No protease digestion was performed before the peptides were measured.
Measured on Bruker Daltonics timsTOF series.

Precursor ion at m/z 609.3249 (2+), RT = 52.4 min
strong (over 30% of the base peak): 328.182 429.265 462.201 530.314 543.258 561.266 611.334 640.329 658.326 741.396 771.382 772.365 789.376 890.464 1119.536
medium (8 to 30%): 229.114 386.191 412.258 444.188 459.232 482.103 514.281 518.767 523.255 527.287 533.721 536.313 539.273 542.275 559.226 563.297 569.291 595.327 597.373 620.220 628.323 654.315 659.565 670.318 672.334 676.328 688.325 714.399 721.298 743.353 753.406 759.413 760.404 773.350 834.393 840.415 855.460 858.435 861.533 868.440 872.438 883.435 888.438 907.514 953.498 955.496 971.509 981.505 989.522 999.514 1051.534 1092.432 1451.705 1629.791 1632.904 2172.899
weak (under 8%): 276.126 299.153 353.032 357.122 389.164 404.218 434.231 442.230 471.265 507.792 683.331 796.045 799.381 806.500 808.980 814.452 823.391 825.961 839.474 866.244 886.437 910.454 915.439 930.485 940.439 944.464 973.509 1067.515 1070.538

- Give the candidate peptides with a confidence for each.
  {"DIVMTQTPLSL": "99%"}

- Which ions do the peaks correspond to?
  229.114 -> b2 | 328.182 -> b3 | 429.265 -> y4 | 459.232 -> b4 | 462.201 -> int(MTQT) | 530.314 -> y5 | 542.275 -> b5-H2O | 670.318 -> b6-H2O | 688.325 -> b6 | 741.396 -> y7-H2O | 759.413 -> y7 | 771.382 -> b7-H2O | 772.365 -> b7-NH3 | 789.376 -> b7 | 858.435 -> a8 | 868.440 -> b8-H2O | 872.438 -> y8-H2O | 886.437 -> b8 | 890.464 -> y8 | 971.509 -> y9-H2O | 981.505 -> b9-H2O | 989.522 -> y9 | 999.514 -> b9